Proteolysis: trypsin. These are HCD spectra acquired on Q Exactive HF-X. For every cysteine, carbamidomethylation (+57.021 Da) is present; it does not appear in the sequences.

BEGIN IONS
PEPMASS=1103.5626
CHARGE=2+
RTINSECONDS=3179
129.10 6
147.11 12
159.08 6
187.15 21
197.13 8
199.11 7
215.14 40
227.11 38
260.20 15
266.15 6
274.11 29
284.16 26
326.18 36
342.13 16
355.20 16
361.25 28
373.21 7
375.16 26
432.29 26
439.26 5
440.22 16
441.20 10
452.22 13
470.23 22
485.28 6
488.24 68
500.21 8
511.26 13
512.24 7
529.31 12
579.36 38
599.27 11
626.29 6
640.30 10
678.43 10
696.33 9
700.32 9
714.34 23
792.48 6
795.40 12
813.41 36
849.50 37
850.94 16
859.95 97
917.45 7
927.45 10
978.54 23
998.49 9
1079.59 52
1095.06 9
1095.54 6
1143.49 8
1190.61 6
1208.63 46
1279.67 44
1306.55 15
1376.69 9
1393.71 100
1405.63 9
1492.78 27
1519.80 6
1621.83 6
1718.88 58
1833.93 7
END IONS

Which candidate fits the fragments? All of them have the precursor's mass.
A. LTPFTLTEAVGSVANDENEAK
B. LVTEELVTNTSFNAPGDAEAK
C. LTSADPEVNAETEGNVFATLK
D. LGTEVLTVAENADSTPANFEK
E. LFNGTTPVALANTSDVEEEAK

C, LTSADPEVNAETEGNVFATLK.

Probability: 0.99
Assigned peaks:
| m/z | ion |
|---|---|
| 129.10 | y1-H2O+ |
| 147.11 | y1+ |
| 159.08 | SA internal |
| 187.15 | a2+ |
| 197.13 | b2-H2O+ |
| 199.11 | PE-CO internal |
| 215.14 | b2+ |
| 227.11 | PE internal |
| 260.20 | y2+ |
| 274.11 | SAD internal |
| 284.16 | b3-H2O+ |
| 326.18 | PEV internal |
| 342.13 | DPE internal |
| 355.20 | b4-H2O+ |
| 361.25 | y3+ |
| 373.21 | b4+ |
| 375.16 | TSAD internal |
| 432.29 | y4+ |
| 440.22 | PEVN internal |
| 441.20 | DPEV internal |
| 470.23 | b5-H2O+ |
| 488.24 | b5+ |
| 511.26 | PEVNA internal |
| 579.36 | y5+ |
| 640.30 | PEVNAE internal |
| 678.43 | y6+ |
| 696.33 | b7-H2O+ |
| 714.34 | b7+ |
| 792.48 | y7+ |
| 795.40 | b8-H2O+ |
| 813.41 | b8+ |
| 849.50 | y8+ |
| 850.94 | y16-H2O++ |
| 859.95 | y16++ |
| 917.45 | y17++ |
| 927.45 | b9+ |
| 978.54 | y9+ |
| 998.49 | b10+ |
| 1079.59 | y10+ |
| 1095.06 | p-NH3++ |
| 1190.61 | y11-H2O+ |
| 1208.63 | y11+ |
| 1279.67 | y12+ |
| 1376.69 | y13-NH3+ |
| 1393.71 | y13+ |
| 1492.78 | y14+ |
| 1621.83 | y15+ |
| 1718.88 | y16+ |